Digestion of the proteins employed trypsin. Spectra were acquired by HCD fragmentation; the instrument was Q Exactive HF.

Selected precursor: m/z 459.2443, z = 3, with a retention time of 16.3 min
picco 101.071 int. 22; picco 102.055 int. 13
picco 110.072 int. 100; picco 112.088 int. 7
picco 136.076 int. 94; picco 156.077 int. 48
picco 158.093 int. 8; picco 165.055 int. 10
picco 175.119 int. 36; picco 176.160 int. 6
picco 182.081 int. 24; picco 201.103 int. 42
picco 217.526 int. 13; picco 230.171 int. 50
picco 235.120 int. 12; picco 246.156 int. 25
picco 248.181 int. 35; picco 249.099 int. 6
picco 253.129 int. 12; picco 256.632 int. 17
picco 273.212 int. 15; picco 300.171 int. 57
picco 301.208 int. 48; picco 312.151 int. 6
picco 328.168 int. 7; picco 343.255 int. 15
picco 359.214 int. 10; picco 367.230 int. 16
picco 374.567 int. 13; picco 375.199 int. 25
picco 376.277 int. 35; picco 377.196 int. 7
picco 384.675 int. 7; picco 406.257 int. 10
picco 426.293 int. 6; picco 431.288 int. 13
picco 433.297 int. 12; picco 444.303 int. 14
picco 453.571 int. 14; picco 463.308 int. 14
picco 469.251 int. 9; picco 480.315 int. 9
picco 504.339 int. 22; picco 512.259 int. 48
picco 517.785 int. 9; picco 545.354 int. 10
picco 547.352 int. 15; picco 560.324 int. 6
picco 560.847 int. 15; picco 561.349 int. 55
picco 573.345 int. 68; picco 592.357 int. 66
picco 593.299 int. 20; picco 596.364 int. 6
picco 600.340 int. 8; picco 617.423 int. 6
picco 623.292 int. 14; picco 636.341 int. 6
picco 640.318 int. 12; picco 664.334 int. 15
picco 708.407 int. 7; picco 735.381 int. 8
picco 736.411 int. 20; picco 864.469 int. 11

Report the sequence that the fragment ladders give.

Precursor neutral mass is 1374.711 Da (m/z 459.2443, charge state 3+).

Beginning at water plus a proton (19.018), read the y ions from the C-terminus:
y1 175.119: +156.101 = R
y2 246.156: +71.037 = A
y3 375.199: +129.043 = E
y4 512.259: +137.060 = H
y5 640.318: +128.059 = Q
Final y -> MH+: 735.40 = an unresolved gap

b series, N-terminal end first, starting from the mass of a proton (1.007):
b1 343.255: +342.248 = L/I with the terminal +229.16
b2 444.303: +101.048 = T
b3 573.345: +129.042 = E
b4 736.411: +163.066 = Y
b5 864.469: +128.058 = Q

With a calculated mass of 1374.709 Da, (tmt)-ITEYQHEAR is the matched peptide. These steps cannot tell L from I.

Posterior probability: 99%
Matched peaks:
- Q immonium, 101.071
- E immonium, 102.055
- H immonium, 110.072
- R-NH3 immonium, 112.088
- Y immonium, 136.076
- y1-NH3, 158.093
- y1, 175.119
- tag ion, 230.171
- y2, 246.156
- y4²⁺, 256.632
- y5-NH3²⁺, 312.151
- b1, 343.255
- y3, 375.199
- b2-H2O, 426.293
- b2, 444.303
- precursor-NH3³⁺, 453.571
- y4, 512.259
- a3, 545.354
- b3, 573.345
- y5-NH3, 623.292
- y5, 640.318
- b4, 736.411
- b5, 864.469